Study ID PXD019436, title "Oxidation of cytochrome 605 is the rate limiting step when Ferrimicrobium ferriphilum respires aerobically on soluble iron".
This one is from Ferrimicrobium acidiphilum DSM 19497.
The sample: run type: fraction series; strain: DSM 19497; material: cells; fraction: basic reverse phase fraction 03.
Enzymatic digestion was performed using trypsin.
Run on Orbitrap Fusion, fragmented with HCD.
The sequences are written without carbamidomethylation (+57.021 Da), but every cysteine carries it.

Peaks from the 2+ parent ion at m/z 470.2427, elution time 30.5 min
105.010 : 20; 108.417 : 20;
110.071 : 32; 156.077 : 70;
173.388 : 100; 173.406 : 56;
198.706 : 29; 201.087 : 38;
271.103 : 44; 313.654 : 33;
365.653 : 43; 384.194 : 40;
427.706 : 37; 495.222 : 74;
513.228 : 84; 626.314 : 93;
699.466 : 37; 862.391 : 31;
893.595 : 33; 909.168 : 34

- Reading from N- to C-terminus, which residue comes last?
  Histidine, written H.

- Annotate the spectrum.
  - 626.314: y5
- 513.228: y4
- 495.222: y4-H2O
- 156.077: y1
- 271.103: y2
- 201.087: b2
- 110.071: imm(H)

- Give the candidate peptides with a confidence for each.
  EAIIELDH (prob. 99%)

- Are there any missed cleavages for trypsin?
  None present.

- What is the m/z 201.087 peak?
  m/z 201.087 is due to b2, that is, the first 2 residues (EA), charge 1+.

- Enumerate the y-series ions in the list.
  y1, y2, y4 and y5.